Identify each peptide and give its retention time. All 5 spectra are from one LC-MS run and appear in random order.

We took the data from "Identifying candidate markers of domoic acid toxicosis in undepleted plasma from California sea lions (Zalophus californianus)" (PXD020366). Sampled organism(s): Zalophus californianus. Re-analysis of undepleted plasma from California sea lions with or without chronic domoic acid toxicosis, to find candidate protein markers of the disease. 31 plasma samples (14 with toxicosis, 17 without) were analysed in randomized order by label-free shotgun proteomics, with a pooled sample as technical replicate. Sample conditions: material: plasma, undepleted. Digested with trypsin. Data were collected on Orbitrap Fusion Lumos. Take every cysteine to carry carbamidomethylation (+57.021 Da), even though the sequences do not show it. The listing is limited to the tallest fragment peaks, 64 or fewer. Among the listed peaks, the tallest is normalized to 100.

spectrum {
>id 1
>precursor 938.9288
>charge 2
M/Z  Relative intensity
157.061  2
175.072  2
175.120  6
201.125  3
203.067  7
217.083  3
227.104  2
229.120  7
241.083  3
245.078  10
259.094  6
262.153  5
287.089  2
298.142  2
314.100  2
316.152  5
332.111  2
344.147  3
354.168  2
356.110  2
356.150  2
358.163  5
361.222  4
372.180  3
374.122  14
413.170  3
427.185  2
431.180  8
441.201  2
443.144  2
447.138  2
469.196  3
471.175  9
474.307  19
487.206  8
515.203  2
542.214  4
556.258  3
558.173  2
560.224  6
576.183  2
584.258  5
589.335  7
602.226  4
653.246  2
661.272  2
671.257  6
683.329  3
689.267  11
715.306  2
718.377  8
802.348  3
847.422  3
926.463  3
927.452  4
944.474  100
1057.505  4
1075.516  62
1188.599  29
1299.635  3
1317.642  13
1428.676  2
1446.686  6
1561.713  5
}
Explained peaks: 175.120 y1+ +R, 262.153 y2+ +S, 361.222 y3+ +V, 474.307 y4+ +I, 589.335 y5+ +D, 718.377 y6+ +E, 847.422 y7+ +E, 944.474 y8+ +P, 1075.516 y9+ +M, 1188.599 y10+ +I, 1317.642 y11+ +E, 1446.686 y12+ +E, 1561.713 y13+ +D, 203.067 b2+ +SD, 316.152 b3+ +L, 431.180 b4+ +D, 560.224 b5+ +E, 689.267 b6+ +E, 802.348 b7+ +I, 926.463 y8-H2O+, 927.452 y8-NH3+, 1057.505 y9-H2O+, 1299.635 y11-H2O+, 1428.676 y12-H2O+, 298.142 b3-H2O+, 413.170 b4-H2O+, 542.214 b5-H2O+, 671.257 b6-H2O+, 175.072 a2+, 661.272 a6+, 201.125 int DL-CO, 217.083 int DE-CO, 227.104 int PE, 229.120 int DL, 241.083 int EE-H2O, 245.078 int DE, 259.094 int EE, 344.147 int DLD, 354.168 int EEI-H2O, 356.110 int DEE-H2O, 356.150 int PEE, 358.163 int LDE, 372.180 int EEI, 374.122 int DEE, 471.175 int PEED, 487.206 int LDEE, 584.258 int PEEDI, 683.329 int PEEDIV
Interpretation: SDLDEEIMPEEDIVSR (99%)
RT (min): 62.5

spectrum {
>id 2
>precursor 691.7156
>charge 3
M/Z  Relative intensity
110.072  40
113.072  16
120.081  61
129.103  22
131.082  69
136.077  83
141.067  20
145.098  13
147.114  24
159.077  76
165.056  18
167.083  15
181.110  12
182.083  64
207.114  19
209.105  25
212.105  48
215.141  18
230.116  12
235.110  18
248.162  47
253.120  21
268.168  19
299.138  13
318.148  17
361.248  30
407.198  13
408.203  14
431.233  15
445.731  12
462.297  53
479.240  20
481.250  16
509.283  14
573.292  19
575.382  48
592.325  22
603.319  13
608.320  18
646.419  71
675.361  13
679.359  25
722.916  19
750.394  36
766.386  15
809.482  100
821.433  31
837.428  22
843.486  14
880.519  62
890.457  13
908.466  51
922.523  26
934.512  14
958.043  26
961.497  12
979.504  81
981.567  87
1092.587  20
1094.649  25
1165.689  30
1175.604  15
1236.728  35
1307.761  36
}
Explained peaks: 147.114 y1+ +K, 248.162 y2+ +T, 361.248 y3+ +L, 462.297 y4+ +T, 575.382 y5+ +L, 646.419 y6+ +A, 809.482 y7+ +Y, 880.519 y8+ +A, 981.567 y9+ +T, 1094.649 y10+ +I, 1165.689 y11+ +A, 1236.728 y12+ +A, 1307.761 y13+ +A, 722.916 y14++ +H, 843.486 y17++ +LGA, 922.523 y19++ +GT, 958.043 y20++ +A, 159.077 b2+ +AS, 230.116 b3+ +A, 766.386 b9+, 837.428 b10+ +A, 908.466 b11+ +A, 979.504 b12+ +A, 1092.587 b13+ +I, 129.103 y1-H2O+, 141.067 b2-H2O+, 212.105 b3-H2O+, 890.457 b11-H2O+, 445.731 b11-H2O++, 961.497 b12-H2O+, 481.250 b12-H2O++, 131.082 a2+, 181.110 int AH-CO, 207.114 int AY-CO, 209.105 int AH, 215.141 int TL, 235.110 int AY, 407.198 int TAYA, 110.072 Imm-H, 136.077 Imm-Y
Interpretation: ASAGTLGAHAAAITAYALTLTK (99%)
RT (min): 67.9

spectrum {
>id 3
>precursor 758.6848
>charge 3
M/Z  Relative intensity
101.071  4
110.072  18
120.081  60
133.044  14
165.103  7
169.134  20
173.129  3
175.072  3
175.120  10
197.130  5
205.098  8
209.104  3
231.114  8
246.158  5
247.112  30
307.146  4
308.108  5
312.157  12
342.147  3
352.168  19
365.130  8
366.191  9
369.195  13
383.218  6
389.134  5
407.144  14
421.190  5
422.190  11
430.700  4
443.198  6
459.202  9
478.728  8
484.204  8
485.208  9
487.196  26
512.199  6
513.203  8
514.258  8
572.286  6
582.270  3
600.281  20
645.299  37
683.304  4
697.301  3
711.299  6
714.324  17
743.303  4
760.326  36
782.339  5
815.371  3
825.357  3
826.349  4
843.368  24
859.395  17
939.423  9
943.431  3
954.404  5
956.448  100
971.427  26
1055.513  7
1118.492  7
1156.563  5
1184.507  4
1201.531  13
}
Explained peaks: 175.120 y1+ +R, 246.158 y2+ +A, 383.218 y3+ +H, 514.258 y4+ +M, 645.299 y5+ +M, 760.326 y6+ +D, 859.395 y7+ +V, 956.448 y8+ +P, 478.728 y8++, 1055.513 y9+ +V, 1156.563 y10+ +T, 487.196 b4+, 600.281 b5+ +L, 714.324 b6+ +N, 843.368 b7+ +E, 422.190 b7++, 971.427 b8+ +Q, 1118.492 b9+ +F, 366.191 y3-NH3+, 743.303 y6-NH3+, 939.423 y8-NH3+, 582.270 b5-H2O+, 697.301 b6-NH3+, 825.357 b7-H2O+, 826.349 b7-NH3+, 954.404 b8-NH3+, 1201.531 b10-H2O+, 175.072 a2+, 459.202 a4+, 572.286 a5+, 815.371 a7+, 943.431 a8+, 169.134 int VP-CO, 197.130 int VP, 209.104 int HA, 312.157 int PVD, 443.198 int PVDM, 711.299 int PVDMMH, 101.071 Imm-Q, 110.072 Imm-H, 120.081 Imm-F
Interpretation: DSFHLNEQFTVPVDMMHAR (99%)
RT (min): 63.6

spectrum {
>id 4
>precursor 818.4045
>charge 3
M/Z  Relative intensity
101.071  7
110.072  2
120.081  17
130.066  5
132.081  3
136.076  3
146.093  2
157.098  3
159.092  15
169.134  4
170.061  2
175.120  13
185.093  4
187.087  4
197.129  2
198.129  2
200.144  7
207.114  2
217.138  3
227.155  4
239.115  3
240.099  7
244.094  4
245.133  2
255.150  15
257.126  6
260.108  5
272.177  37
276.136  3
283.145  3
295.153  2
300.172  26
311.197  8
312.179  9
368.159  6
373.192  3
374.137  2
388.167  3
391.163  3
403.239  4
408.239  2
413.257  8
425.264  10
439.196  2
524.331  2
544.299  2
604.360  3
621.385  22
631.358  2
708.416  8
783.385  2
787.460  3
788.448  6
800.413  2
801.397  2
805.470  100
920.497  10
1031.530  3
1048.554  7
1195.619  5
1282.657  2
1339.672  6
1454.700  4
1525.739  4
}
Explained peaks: 175.120 y1+ +R, 312.179 y2+ +H, 425.264 y3+ +L, 524.331 y4+ +V, 621.385 y5+ +P, 311.197 y5++, 708.416 y6+ +S, 805.470 y7+ +P, 403.239 y7++, 920.497 y8+ +D, 1048.554 y9+ +Q, 1195.619 y10+ +F, 1282.657 y11+ +S, 1339.672 y12+ +G, 1454.700 y13+ +D, 1525.739 y14+ +A, 300.172 b2+ +WL, 413.257 b3+ +L, 544.299 b4+ +M, 800.413 b6+ +QQ, 295.153 y2-NH3+, 408.239 y3-NH3+, 604.360 y5-NH3+, 787.460 y7-H2O+, 788.448 y7-NH3+, 1031.530 y9-NH3+, 783.385 b6-NH3+, 272.177 a2+, 157.098 int PS-CO, 169.134 int PV-CO, 185.093 int PS, 197.129 int PV, 217.138 int LM-CO, 244.094 int QD, 245.133 int LM, 257.126 int QQ, 260.108 int MQ, 276.136 int FQ, 373.192 int LMQ, 388.167 int MQQ, 391.163 int FQD, 631.358 int PSPVLH, 101.071 Imm-Q, 110.072 Imm-H, 120.081 Imm-F, 159.092 Imm-W
Interpretation: WLLMQQQADGSFQDPSPVLHR (99%)
RT (min): 64.1

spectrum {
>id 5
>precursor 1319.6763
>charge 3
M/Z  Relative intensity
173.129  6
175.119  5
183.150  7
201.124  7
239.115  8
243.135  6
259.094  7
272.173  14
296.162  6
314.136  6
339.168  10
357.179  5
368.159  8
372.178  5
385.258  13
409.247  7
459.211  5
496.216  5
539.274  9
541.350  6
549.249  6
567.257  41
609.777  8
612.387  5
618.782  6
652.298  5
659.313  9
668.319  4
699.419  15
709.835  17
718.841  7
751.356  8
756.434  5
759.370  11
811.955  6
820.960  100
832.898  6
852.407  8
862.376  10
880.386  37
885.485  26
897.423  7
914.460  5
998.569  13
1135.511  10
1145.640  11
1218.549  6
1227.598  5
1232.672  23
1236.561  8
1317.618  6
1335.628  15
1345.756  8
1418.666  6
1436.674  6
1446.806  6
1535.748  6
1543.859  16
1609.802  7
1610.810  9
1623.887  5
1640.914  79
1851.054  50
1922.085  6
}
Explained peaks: 175.119 y1+ +R, 272.173 y2+ +P, 385.258 y3+ +L, 541.350 y5+ +GV, 612.387 y6+ +A, 699.419 y7+ +S, 885.485 y9+ +GE, 998.569 y10+ +L, 1145.640 y11+ +F, 1232.672 y12+ +S, 1345.756 y13+ +L, 1446.806 y14+ +T, 1543.859 y15+ +P, 1640.914 y16+ +P, 820.960 y16++, 1851.054 y18+ +PL, 1922.085 y19+ +A, 239.115 b2+ +TH, 368.159 b3+ +E, 496.216 b5+ +AG, 567.257 b6+ +A, 880.386 b9+ +PSE, 1135.511 b12+ +PSA, 1236.561 b13+ +T, 618.782 b13++, 1335.628 b14+ +V, 668.319 b14++, 1436.674 b15+ +T, 718.841 b15++, 1535.748 b16+ +V, 832.898 b17++ +E, 897.423 b18++ +E, 1623.887 y16-NH3+, 811.955 y16-H2O++, 549.249 b6-H2O+, 862.376 b9-H2O+, 1218.549 b13-H2O+, 609.777 b13-H2O++, 1317.618 b14-H2O+, 659.313 b14-H2O++, 1418.666 b15-H2O+, 709.835 b15-H2O++, 759.370 b16-H2O++, 173.129 int TV-CO, 201.124 int TV, 243.135 int EL, 259.094 int EE, 296.162 int PPT, 314.136 int PSE, 357.179 int PSAT, 372.178 int EEL, 409.247 int LPPT, 459.211 int TVEE
Interpretation: THEAGAPSEPSATVTVEELEAPLPPTLSFLGESAGVLPR (99%)
RT (min): 74.8